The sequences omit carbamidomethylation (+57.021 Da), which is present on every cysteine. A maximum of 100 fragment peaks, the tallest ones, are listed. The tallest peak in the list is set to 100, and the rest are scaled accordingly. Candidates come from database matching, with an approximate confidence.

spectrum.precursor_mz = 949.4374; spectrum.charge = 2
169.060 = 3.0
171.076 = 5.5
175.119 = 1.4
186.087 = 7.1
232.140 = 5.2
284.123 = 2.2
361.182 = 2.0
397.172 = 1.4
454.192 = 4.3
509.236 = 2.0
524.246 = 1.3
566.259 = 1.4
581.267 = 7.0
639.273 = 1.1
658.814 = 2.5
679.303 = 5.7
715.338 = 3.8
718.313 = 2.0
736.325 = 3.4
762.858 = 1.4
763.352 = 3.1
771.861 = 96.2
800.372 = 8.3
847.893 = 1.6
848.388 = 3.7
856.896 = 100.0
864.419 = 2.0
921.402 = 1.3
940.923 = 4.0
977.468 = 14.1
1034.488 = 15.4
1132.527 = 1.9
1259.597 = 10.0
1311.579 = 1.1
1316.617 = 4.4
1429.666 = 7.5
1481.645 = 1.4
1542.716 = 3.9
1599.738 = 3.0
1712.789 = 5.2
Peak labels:
175.119  y(1) +R
232.140  y(2) +G
361.182  y(3) +E
524.246  y(4) +Y
581.267  y(5) +G
864.419  y(8) +P(+15.99)GI
977.468  y(9) +P(+15.99)
1034.488  y(10) +G
1259.597  y(12) +PQ
1316.617  y(13) +G
658.814  y(13)++
1429.666  y(14) +P(+15.99)
715.338  y(14)++
1542.716  y(15) +P(+15.99)
771.861  y(15)++
1599.738  y(16) +G
800.372  y(16)++
1712.789  y(17) +P(+15.99)
856.896  y(17)++
186.087  b(2) +GQ
639.273  b(7)
736.325  b(8) +P
921.402  b(10) +QG
509.236  y(10)-NH3++
762.858  y(15)-H2O++
763.352  y(15)-NH3++
847.893  y(17)-H2O++
848.388  y(17)-NH3++
169.060  b(2)-NH3
718.313  b(8)-H2O
940.923  parent-NH3++
171.076  int P(+15.99)G
284.123  int P(+15.99)GP(+15.99)
397.172  int P(+15.99)GP(+15.99)P(+15.99)
454.192  int P(+15.99)GP(+15.99)P(+15.99)G
566.259  int P(+15.99)P(+15.99)GPQG
Top candidate: GQP(+15.99)GP(+15.99)P(+15.99)GPQGP(+15.99)P(+15.99)GIGYEGR
Estimated confidence: moderate, 75%
Not ruled out: none

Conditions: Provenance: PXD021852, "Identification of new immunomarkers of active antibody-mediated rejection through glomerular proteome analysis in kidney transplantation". Source species: Homo sapiens. Conditions of this sample: material: laser-microdissected glomeruli from FFPE kidney allograft biopsy. The proteins underwent trypsin digestion. Data were collected on Orbitrap Fusion Lumos.